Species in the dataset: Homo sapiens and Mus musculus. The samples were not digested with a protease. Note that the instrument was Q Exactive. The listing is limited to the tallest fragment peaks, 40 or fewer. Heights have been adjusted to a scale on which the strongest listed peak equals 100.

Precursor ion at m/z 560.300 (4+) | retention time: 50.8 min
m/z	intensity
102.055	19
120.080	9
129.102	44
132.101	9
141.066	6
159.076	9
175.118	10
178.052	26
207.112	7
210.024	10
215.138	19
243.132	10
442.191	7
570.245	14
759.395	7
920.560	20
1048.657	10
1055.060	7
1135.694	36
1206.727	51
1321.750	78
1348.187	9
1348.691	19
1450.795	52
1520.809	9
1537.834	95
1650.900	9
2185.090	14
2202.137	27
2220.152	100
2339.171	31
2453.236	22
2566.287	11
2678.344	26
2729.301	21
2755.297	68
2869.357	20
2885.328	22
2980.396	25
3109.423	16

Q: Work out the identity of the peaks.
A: 102.055 (a1) | 141.066 (internal-AS-H2O) | 159.076 (internal-AS) | 175.118 (y1) | 215.138 (internal-IT) | 442.191 (b4-H2O) | 570.245 (b5-H2O) | 920.560 (y7) | 1048.657 (y8) | 1055.060 (y18²⁺) | 1135.694 (y9) | 1206.727 (y10) | 1321.750 (y11) | 1450.795 (y12) | 1520.809 (y13-NH3) | 1537.834 (y13) | 1650.900 (y14)

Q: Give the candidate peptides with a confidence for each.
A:
* ESKDQLSEDASKVITYLRR (prob. 99%)